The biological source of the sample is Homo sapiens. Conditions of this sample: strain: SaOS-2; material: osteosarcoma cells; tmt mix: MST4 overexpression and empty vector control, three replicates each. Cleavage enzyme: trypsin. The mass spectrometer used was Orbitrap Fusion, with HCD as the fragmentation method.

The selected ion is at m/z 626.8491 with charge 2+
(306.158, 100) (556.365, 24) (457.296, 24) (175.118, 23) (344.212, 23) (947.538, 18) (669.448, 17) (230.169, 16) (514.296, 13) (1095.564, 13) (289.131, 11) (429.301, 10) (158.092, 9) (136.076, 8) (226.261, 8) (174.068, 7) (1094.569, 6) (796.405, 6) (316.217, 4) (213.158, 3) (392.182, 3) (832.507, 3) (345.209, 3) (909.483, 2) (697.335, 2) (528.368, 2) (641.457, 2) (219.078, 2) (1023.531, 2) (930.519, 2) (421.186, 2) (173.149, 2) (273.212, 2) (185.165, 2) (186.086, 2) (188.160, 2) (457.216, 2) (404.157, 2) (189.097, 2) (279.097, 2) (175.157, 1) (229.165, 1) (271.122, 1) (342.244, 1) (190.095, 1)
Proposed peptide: (+229.16)-NIVLYDMR (secure, 99%)
PTMs: a TMT 6/10/11-plex tag on the N-terminus; Chemical formula: C53[13C]4H94N13[15N]O15S; Share of listed intensity explained: 82%; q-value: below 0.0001; Precursor neutral mass: 1251.684 Da; Residues whose order the peaks leave open: none
Explained peaks: Imm-Y = 136.076; y1-NH3 = 158.092; y1 = 175.118; int. IV-CO = 185.165; int. IV = 213.158; cleaved tag = 230.169; int. YD = 279.097; y2-NH3 = 289.131; y2 = 306.158; a1 = 316.217; b1 = 344.212; int. LYD = 392.182; y3-NH3 = 404.157; y3 = 421.186; a2 = 429.301; b2 = 457.296; a3 = 528.368; b3 = 556.365; a4 = 641.457; b4 = 669.448; y5 = 697.335; y6 = 796.405; b5 = 832.507; y7 = 909.483; b6-NH3 = 930.519; b6 = 947.538